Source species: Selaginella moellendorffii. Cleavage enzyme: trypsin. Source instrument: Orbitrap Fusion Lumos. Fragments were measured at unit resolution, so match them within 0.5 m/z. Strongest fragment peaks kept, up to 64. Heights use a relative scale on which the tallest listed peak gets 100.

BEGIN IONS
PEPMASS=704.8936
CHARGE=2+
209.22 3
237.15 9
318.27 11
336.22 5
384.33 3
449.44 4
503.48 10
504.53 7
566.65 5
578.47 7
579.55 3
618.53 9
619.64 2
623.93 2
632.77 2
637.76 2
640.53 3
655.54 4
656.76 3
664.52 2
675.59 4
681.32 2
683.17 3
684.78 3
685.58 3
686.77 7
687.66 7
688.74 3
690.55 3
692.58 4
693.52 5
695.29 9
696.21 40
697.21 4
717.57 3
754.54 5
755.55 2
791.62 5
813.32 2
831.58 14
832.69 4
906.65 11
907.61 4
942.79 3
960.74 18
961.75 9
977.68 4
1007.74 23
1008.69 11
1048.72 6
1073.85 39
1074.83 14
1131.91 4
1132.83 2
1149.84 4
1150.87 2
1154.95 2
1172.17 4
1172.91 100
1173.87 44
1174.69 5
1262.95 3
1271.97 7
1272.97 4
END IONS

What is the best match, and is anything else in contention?
HVVLENVDAATIK - 99%

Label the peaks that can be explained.
y5 503.48
y6 618.53
y7 717.57
y8 831.58
y9 960.74
y10 1073.85
y11 1172.91
y12 1271.97
b2 237.15
b3 336.22
b4 449.44
b5 578.47
b6 692.58
b7 791.62
b8 906.65
b9 977.68
b10 1048.72
b11 1149.84
b12 1262.95
b3-18 318.27
b6-17 675.59
a2 209.22
a6 664.52
p-18(2+) 696.21
b5+i 579.55
y6+i 619.64
y8+i 832.69
b8+i 907.61
y9+i 961.75
y10+i 1074.83
b11+i 1150.87
y11+i 1173.87
y12+i 1272.97